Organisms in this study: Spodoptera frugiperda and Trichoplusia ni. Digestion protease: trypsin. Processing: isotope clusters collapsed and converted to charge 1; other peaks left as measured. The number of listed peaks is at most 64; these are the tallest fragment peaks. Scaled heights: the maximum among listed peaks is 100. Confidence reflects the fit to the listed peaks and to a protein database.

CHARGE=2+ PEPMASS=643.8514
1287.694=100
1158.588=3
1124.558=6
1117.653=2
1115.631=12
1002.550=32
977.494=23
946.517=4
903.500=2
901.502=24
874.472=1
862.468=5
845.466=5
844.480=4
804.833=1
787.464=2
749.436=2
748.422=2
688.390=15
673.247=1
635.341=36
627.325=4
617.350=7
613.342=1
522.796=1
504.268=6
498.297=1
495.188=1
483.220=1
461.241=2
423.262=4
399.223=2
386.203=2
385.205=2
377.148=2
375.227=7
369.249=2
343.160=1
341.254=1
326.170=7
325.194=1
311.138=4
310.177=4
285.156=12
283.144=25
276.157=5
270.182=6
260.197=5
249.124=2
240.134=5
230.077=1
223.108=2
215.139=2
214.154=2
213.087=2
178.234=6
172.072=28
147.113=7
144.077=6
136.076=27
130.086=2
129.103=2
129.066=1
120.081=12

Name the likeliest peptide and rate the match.
(+43.01)-QLTGGVAIEDLK (confidence 90%)

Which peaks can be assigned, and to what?
y1-H2O 129.103
y1-NH3 130.086
a1 144.077
y1 147.113
b1 172.072
int. LT 215.139
y2 260.197
b2 285.156
y3 375.227
b3 386.203
b5-NH3 483.220
y4 504.268
y5 617.350
parent-NH3^2 635.341
y6 688.390
y7 787.464
y8 844.480
y9 901.502
y10 1002.550
y11 1115.631

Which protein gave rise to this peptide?
FK506-binding protein (LOC113503552, A0A7E5WM09, Trichoplusia ni), residues 305 to 316; number of other genes with the same peptide: 1.